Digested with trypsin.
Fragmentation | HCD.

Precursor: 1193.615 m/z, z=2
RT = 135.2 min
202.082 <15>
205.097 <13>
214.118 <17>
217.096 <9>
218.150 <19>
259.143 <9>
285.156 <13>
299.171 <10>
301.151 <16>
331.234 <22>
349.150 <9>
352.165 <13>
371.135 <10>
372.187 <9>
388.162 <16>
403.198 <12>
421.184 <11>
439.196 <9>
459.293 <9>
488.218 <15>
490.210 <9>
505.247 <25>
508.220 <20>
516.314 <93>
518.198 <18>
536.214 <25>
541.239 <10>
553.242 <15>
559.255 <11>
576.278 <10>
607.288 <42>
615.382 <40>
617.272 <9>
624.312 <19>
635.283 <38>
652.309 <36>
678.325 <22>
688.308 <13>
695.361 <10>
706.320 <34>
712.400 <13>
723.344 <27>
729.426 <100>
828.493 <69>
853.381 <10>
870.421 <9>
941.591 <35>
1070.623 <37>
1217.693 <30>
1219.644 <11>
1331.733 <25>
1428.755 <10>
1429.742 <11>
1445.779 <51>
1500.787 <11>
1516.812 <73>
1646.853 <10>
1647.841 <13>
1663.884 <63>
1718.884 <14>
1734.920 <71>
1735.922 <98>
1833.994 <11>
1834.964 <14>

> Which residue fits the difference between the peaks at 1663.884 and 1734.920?
A residue mass of 71.037, that of alanine (A), matches the observed gap of 71.036.

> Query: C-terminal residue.
K, lysine.

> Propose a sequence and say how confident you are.
FGFSNVAFANNFEIVNVGQLAK - 99%

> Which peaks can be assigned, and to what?
y7+ at 729.426 | y16+ isotope at 1735.922 | y5+ at 516.314 | y14+ at 1516.812 | y16+ at 1734.920 | y8+ at 828.493 | y15+ at 1663.884 | y13+ at 1445.779 | y6+ at 615.382 | b6-NH3+ at 635.283 | y10+ at 1070.623 | b6+ at 652.309 | b7-NH3+ at 706.320 | y11+ at 1217.693 | b7+ at 723.344 | y12+ at 1331.733 | b5-NH3+ at 536.214 | y3+ at 331.234 | y2+ at 218.150 | a6+ at 624.312 | internal NV at 214.118 | internal SNV at 301.151 | internal SN at 202.082 | b5+ at 553.242 | y7-NH3+ at 712.400 | b3+ at 352.165 | b2+ at 205.097 | internal NVA at 285.156 | y17+ at 1833.994 | b4-H2O+ at 421.184 | y15-NH3+ at 1646.853 | b8-NH3+ at 853.381 | internal GQL at 299.171 | y13-NH3+ at 1428.755 | b8+ at 870.421 | internal SNVA at 372.187 | b4+ at 439.196 | y4+ at 459.293 | internal FSN at 349.150

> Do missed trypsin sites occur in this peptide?
Count: 0.

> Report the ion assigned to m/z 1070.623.
m/z 1070.623 is identified as y10+, representing the last 10 residues (EIVNVGQLAK), charge 1+.

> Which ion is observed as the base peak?
The annotation at m/z 729.426 is y7+, which stands for the last 7 residues (NVGQLAK), charge 1+.